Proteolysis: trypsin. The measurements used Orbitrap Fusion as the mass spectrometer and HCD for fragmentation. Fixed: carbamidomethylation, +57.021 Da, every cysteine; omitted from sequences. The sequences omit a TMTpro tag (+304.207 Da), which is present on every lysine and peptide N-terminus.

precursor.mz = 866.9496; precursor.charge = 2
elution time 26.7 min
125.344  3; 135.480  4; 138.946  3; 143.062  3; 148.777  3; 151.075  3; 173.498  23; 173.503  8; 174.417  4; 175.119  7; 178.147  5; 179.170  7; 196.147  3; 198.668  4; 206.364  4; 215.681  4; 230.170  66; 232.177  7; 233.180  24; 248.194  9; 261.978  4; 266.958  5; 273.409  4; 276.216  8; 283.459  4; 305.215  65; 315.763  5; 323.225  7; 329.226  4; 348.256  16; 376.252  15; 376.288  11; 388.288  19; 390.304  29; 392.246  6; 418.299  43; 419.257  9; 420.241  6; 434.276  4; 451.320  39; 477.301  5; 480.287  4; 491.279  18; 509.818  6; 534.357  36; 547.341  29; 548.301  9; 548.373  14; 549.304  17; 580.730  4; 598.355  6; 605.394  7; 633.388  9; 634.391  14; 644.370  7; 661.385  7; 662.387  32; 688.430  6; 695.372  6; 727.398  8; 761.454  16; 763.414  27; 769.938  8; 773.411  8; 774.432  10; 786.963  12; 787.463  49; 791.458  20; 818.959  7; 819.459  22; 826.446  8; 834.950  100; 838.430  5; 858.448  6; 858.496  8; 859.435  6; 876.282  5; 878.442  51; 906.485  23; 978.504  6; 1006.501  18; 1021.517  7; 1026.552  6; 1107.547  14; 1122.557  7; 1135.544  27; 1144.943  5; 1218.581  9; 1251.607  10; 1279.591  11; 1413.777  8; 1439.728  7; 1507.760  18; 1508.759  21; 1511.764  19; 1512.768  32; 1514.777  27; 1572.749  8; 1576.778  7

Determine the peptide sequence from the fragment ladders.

With a charge of 2+, the precursor at m/z 866.9496 amounts to 1731.885 Da as a neutral molecule.

Beginning at water plus a proton (19.018), read the y ions from the C-terminus:
y1 451.320: +432.302 = K(+304.21)
y2 598.355: +147.035 = M(+15.99)
y3 727.398: +129.043 = E
Spacing between the final y ion and MH+: 1005.49 = a stretch that the mass alone does not identify

Reading the b ions from the N-terminus, with a proton (1.007) as the start:
b1 418.299: +417.292 = L/I with the terminal +304.21
b2 547.341: +129.042 = E
b4 763.414: +216.073 = a gap consistent with D + T, or E + S
b5 878.442: +115.028 = D
b6 1006.501: +128.059 = Q
b7 1135.544: +129.043 = E
Last b -> MH+ - H2O (whole peptide): 579.34 = a gap consistent with K(+304.21) + M(+15.99)

Partial sequence: LE(216.073 Da)DQEM(ox)K. Mass does not tell L from I, so L stands for either.

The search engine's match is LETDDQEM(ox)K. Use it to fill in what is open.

- TD: calculated 216.075, observed 216.073
The whole peptide comes to 1731.885 Da, against 1731.885 measured.

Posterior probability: 99%
Interpreted peaks: intact tag 305.22, a1 390.30, b1 418.30, y1 451.32, y2-64 534.36, b2 547.34, y2 598.36, y3 727.40, b4 763.41, y4-64 791.46, parent-64(2+) 834.95, y4-17 838.43, b5 878.44, y5-64 906.49, a6 978.50, b6 1006.50, y6-64 1021.52, a7 1107.55, y7-64 1122.56, b7 1135.54, b8-64 1218.58, y8-64 1251.61